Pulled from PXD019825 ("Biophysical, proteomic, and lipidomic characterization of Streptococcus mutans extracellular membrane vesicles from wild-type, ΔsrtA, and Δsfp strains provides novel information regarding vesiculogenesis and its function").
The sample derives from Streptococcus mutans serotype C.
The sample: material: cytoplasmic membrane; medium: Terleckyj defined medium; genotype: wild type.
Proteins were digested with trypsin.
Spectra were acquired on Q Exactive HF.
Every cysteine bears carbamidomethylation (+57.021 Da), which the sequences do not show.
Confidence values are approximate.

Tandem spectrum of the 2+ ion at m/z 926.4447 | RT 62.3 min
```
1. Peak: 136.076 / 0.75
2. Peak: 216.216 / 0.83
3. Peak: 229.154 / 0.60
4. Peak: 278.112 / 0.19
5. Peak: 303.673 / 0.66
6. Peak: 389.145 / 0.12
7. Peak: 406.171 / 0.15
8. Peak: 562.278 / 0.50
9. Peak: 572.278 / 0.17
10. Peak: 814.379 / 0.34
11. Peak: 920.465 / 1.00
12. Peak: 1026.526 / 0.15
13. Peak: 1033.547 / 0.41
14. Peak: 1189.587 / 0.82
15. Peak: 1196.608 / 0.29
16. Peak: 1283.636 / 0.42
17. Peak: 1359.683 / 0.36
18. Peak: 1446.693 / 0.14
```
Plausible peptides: unknown
Observed mass: 1850.875 Da